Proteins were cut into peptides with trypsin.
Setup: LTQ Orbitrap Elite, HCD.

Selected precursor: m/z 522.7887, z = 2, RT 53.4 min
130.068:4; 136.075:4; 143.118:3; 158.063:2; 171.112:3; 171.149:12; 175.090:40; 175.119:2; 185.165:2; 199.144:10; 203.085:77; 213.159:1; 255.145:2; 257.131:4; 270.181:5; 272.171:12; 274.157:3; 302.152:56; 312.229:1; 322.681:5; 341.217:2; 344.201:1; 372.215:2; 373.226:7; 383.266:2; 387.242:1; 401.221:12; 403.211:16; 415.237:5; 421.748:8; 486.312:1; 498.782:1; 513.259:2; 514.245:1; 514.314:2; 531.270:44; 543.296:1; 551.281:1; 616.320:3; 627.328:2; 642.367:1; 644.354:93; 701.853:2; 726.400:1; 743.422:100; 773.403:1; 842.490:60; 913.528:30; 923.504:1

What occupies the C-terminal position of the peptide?
Arginine, R.

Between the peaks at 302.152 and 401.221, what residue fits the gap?
Observed difference: 99.069. Matching residue: valine (V). Residue mass: 99.068.

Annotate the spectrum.
175.119 (y1) | 272.171 (y2) | 403.211 (y3) | 531.270 (y4) | 644.354 (y5) | 322.681 (y5(2+)) | 743.422 (y6) | 372.215 (y6(2+)) | 842.490 (y7) | 421.748 (y7(2+)) | 913.528 (y8) | 203.085 (b2) | 302.152 (b3) | 401.221 (b4) | 642.367 (b6) | 773.403 (b7) | 255.145 (y2-NH3) | 513.259 (y4-H2O) | 514.245 (y4-NH3) | 627.328 (y5-NH3) | 726.400 (y6-NH3) | 175.090 (a2) | 274.157 (a3) | 373.226 (a4) | 143.118 (int(AV-CO)) | 171.112 (int(AV)) | 171.149 (int(VV-CO)) | 185.165 (int(VL-CO)) | 199.144 (int(VV)) | 213.159 (int(VL)) | 270.181 (int(AVV)) | 312.229 (int(VVL)) | 341.217 (int(VLQ)) | 383.266 (int(AVVL))

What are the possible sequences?
MAVVLQMPR 0.99